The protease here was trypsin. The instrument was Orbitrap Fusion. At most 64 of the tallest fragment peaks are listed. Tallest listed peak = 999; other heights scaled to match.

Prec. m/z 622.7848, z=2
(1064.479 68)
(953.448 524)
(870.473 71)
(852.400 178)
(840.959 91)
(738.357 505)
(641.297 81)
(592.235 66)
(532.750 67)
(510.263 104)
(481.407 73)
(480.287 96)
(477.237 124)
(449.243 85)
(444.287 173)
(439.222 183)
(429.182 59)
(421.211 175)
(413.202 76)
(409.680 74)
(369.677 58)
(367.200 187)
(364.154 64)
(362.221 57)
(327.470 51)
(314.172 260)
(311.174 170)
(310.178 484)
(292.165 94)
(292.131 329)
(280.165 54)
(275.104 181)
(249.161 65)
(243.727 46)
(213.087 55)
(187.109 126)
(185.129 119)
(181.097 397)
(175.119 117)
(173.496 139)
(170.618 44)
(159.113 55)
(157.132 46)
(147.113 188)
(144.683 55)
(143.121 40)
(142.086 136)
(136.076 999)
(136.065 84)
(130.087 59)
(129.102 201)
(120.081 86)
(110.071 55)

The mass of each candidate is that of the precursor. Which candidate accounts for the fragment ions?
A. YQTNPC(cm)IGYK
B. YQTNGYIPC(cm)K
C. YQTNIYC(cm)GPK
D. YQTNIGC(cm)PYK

A, peptide YQTNPC(cm)IGYK. For the b and y ions, the match counts are 10 for A, 6 for B, 6 for C and 7 for D.

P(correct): 0.99
Interpreted peaks:
129.10 y1-H2O
130.09 y1-NH3
136.08 imm Y
147.11 y1
275.10 b2-NH3
292.13 b2
310.18 y2
367.20 y3
369.68 y6 2+
429.18 internal-PC(cm)IG
480.29 y4
532.75 y9-NH3 2+
641.30 y5
738.36 y6
852.40 y7
953.45 y8
1064.48 y9-NH3